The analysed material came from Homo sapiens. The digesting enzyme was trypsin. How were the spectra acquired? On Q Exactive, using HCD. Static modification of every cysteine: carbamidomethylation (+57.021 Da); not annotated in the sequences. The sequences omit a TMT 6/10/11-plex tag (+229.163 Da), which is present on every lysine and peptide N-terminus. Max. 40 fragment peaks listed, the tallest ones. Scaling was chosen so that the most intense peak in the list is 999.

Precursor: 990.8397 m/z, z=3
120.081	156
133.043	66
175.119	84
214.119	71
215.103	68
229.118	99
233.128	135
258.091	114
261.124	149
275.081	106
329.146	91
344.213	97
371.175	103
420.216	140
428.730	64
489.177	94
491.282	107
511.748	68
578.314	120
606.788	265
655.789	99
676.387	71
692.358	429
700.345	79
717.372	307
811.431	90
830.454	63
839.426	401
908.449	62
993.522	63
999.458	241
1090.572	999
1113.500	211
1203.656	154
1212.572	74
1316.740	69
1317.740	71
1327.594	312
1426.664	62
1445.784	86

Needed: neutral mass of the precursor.
2969.497 Da, i.e. (m/z − 1.00728) × 3.

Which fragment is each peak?
175.12 [y1 +R]; 717.37 [y6]; 830.45 [y7 +L]; 993.52 [y8 +Y]; 1090.57 [y9 +P]; 1203.66 [y10 +L]; 1316.74 [y11 +I]; 1445.78 [y12 +E]; 344.21 [b1 +N]; 491.28 [b2 +F]; 578.31 [b3 +S]; 692.36 [b4 +N]; 839.43 [b5 +F]; 999.46 [b6 +C]; 1113.50 [b7 +N]; 1212.57 [b8 +V]; 1327.59 [b9 +D]; 1426.66 [b10 +V]; 700.35 [y6-NH3]; 811.43 [a5]; 214.12 [NV internal]; 215.10 [VD internal]; 229.12 [VE internal]; 233.13 [PY-CO internal]; 258.09 [PC internal]; 261.12 [PY internal]; 275.08 [CN internal]; 329.15 [NVD internal]; 371.18 [LPC internal]; 489.18 [CNVD internal]; 120.08 [immonium F]; 133.04 [immonium C(cam)]; 1317.74 [y11+i]

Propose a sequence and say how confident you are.
NFSNFCNVDVVEILPYLPCLTAR
Match confidence: 0.99
Other contenders: none

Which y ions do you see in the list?
y1, y6, y7, y8, y9, y10, y11 and y12.

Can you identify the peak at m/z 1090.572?
It is y9 at m/z 1090.572: the last 9 residues (PYLPCLTAR), charge 1+.

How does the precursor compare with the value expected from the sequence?
Calculated m/z 990.8400 implies an error of -0.3 ppm.